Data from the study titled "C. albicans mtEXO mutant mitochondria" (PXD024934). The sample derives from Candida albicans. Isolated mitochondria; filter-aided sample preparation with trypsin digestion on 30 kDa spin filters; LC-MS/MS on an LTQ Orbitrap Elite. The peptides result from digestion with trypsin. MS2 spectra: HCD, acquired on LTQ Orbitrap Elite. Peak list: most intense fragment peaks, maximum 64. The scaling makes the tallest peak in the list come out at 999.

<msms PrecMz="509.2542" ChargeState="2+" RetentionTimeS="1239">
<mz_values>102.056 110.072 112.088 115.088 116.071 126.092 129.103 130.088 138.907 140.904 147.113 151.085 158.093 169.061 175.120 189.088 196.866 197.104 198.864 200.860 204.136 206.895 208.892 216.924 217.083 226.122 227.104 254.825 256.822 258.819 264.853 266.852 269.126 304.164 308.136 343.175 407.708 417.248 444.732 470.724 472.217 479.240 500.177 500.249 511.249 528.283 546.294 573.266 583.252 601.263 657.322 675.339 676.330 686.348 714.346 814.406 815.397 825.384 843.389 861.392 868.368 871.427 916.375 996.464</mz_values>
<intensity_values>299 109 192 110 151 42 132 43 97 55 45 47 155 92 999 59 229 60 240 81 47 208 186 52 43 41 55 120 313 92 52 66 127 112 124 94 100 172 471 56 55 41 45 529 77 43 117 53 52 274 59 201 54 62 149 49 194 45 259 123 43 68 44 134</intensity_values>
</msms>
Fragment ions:
* 102.056 = a1
* 112.088 = immonium R-NH3
* 158.093 = y1-NH3
* 169.061 = b2-H2O
* 175.120 = y1
* 304.164 = y2
* 343.175 = b3
* 407.708 = y6-NH3²⁺
* 417.248 = y3
* 444.732 = y7²⁺
* 472.217 = b4
* 500.249 = prec-H2O²⁺
* 528.283 = y4-H2O
* 546.294 = y4
* 573.266 = a5
* 583.252 = b5-H2O
* 601.263 = b5
* 657.322 = y5-H2O
* 675.339 = y5
* 686.348 = a6
* 714.346 = b6
* 814.406 = y6-NH3
* 815.397 = a7
* 825.384 = b7-H2O
* 843.389 = b7
* 871.427 = y7-NH3
Potential peptides:
1) EGREELER 99%
Mods: none; Calculated monoisotopic mass: 1016.4887 Da; Matched intensity: 57%; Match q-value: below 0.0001; Taxon: Candida albicans; Measured neutral mass: 1016.494 Da; Order not shown by the fragments: G2-R3